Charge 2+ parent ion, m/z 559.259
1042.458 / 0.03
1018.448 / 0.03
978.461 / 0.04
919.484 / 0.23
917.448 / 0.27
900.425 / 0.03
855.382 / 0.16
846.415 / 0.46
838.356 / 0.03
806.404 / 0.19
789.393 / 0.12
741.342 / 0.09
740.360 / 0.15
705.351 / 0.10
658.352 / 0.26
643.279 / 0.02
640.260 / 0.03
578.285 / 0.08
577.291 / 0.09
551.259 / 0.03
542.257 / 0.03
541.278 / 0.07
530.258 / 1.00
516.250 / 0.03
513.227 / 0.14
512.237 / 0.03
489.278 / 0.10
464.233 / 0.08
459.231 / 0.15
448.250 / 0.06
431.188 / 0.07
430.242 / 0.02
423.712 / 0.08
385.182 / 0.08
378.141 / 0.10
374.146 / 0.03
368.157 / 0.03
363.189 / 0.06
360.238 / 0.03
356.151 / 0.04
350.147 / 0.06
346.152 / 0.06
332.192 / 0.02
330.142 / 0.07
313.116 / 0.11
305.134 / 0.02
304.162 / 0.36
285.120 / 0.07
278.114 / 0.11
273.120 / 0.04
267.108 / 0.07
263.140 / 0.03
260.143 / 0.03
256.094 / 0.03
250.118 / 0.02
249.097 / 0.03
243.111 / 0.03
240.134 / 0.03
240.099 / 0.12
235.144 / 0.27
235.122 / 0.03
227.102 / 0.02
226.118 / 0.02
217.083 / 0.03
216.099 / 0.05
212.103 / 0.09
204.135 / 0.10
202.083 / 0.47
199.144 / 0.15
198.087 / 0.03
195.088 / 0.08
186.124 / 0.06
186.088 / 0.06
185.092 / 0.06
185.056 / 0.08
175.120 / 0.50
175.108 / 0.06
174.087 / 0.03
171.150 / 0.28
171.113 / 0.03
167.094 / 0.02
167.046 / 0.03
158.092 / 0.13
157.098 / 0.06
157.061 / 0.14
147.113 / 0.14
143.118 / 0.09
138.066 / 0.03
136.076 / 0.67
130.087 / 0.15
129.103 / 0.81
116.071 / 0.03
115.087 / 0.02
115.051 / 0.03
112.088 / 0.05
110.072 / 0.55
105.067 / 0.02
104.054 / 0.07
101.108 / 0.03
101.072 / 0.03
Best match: VYNYNTSEK (99%)
PTMs: none; Backbone bonds with an ion: 7 of 8; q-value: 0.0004; Taxon: Neurospora crassa; Measured neutral mass: 1116.503 Da; Order taken from the database: S7-E8
Peak identities:
- y1 +K, 147.113
- y3 +SE, 363.189
- y4 +T, 464.233
- y5 +N, 578.285
- y6 +Y, 741.342
- y7 +N, 855.382
- y8 +Y, 1018.448
- b2 +VY, 263.140
- y1-H2O, 129.103
- y1-NH3, 130.087
- y7-NH3, 838.356
- a2, 235.144
- imm K, 101.108
- imm Y, 136.076

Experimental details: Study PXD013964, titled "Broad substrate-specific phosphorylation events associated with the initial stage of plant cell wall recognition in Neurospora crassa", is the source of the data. Organism(s): Neurospora crassa. The sample: strain: FGSC 2489; genotype: wild type; medium: Vogel's salts, pre-grown on 2% sucrose; treatment: cellobiose; dose: 0.5%; time: 2 minute. The peptides result from digestion with trypsin. Instrument of acquisition: Q Exactive.